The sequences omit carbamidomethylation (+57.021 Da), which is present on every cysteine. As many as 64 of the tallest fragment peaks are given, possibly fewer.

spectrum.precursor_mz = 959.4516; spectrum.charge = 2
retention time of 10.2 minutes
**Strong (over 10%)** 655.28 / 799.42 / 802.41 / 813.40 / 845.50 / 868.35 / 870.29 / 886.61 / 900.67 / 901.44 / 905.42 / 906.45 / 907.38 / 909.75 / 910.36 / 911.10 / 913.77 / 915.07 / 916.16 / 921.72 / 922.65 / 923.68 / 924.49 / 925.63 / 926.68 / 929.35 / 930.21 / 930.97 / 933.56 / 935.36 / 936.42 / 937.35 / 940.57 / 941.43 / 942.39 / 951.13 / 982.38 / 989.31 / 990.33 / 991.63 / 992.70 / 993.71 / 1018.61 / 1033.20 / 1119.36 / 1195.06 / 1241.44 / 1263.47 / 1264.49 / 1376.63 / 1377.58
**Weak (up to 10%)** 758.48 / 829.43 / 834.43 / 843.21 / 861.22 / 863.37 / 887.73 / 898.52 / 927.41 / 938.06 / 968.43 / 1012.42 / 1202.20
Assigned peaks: {"y9": 982.38, "y10 +H": 1119.36, "y12 +GS": 1263.47, "y13 +L": 1376.63, "b7": 655.28, "b9 +GS": 799.42, "b10 +H": 936.42, "y8-H2O": 907.38, "b10 isotope": 937.35, "y12 isotope": 1264.49, "y13 isotope": 1377.58}
Putative peptide: AKEAAALGSHGSCSSEVEK
Confidence: 0.90
PTMs: only the fixed ones | Formula: C77H128N24O31S | Theoretical neutral mass: 1916.8898 Da | Precursor mass error: -0.6 ppm | Bonds covered: 4 of 18 | Species: Mus musculus | Order not shown by the fragments: A1-A6, G8-S9, G11-K19

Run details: Source species: Mus musculus. Recorded for this sample: material: pulmonary artery smooth muscle cells; genotype: BMPR2 mutant, PERK conditional knockout; treatment: hypoxia. Cleaved with trypsin. Spectra were acquired on Orbitrap Fusion ETD. Expect fragment mass errors of up to 0.5 m/z.